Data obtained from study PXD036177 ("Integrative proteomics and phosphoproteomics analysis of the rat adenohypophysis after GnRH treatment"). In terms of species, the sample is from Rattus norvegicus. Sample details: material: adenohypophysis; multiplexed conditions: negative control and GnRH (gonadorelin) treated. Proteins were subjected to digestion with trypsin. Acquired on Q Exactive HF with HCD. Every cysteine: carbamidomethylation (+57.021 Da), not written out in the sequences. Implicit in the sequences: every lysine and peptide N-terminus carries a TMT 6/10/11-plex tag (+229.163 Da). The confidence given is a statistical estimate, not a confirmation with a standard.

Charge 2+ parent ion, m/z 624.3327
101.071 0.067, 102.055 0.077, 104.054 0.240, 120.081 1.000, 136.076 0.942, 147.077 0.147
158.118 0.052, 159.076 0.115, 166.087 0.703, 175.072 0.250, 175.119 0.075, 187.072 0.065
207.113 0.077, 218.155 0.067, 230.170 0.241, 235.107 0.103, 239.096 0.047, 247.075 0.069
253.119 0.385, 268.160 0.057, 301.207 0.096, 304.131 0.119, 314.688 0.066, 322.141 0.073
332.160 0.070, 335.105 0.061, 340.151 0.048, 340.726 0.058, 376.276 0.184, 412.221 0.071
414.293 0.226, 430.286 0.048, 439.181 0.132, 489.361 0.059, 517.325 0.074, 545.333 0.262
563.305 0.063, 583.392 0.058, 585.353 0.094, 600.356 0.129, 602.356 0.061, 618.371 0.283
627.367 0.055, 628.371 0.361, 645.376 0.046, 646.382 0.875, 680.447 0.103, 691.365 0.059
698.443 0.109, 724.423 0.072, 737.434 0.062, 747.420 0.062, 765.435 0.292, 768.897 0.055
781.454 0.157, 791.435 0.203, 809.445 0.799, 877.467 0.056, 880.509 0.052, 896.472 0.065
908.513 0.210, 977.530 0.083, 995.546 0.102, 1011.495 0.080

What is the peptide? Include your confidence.
AIMTYVSSF
Certainty: confident
Close rivals: nothing close

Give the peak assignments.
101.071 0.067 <unknown>, 102.055 0.077 <unknown>, 104.054 0.240 <immonium M>, 120.081 1.000 <immonium F>, 136.076 0.942 <immonium Y>, 147.077 0.147 <SS-CO internal>
158.118 0.052 <unknown>, 159.076 0.115 <unknown>, 166.087 0.703 <y1>, 175.072 0.250 <SS internal>, 175.119 0.075 <unknown>, 187.072 0.065 <unknown>
207.113 0.077 <unknown>, 218.155 0.067 <unknown>, 230.170 0.241 <cleaved tag>, 235.107 0.103 <y2-H2O>, 239.096 0.047 <unknown>, 247.075 0.069 <unknown>
253.119 0.385 <y2>, 268.160 0.057 <unknown>, 301.207 0.096 <b1>, 304.131 0.119 <unknown>, 314.688 0.066 <unknown>, 322.141 0.073 <y3-H2O>
332.160 0.070 <unknown>, 335.105 0.061 <unknown>, 340.151 0.048 <y3>, 340.726 0.058 <unknown>, 376.276 0.184 <unknown>, 412.221 0.071 <unknown>
414.293 0.226 <b2>, 430.286 0.048 <unknown>, 439.181 0.132 <unknown>, 489.361 0.059 <unknown>, 517.325 0.074 <unknown>, 545.333 0.262 <b3>
563.305 0.063 <unknown>, 583.392 0.058 <unknown>, 585.353 0.094 <unknown>, 600.356 0.129 <unknown>, 602.356 0.061 <unknown>, 618.371 0.283 <unknown>
627.367 0.055 <unknown>, 628.371 0.361 <b4-H2O>, 645.376 0.046 <unknown>, 646.382 0.875 <b4>, 680.447 0.103 <unknown>, 691.365 0.059 <unknown>
698.443 0.109 <unknown>, 724.423 0.072 <unknown>, 737.434 0.062 <unknown>, 747.420 0.062 <unknown>, 765.435 0.292 <unknown>, 768.897 0.055 <unknown>
781.454 0.157 <a5>, 791.435 0.203 <b5-H2O>, 809.445 0.799 <b5>, 877.467 0.056 <unknown>, 880.509 0.052 <unknown>, 896.472 0.065 <unknown>
908.513 0.210 <b6>, 977.530 0.083 <b7-H2O>, 995.546 0.102 <b7>, 1011.495 0.080 <unknown>

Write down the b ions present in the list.
b1, b2, b3, b4, b5, b6 and b7.

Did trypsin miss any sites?
It has none.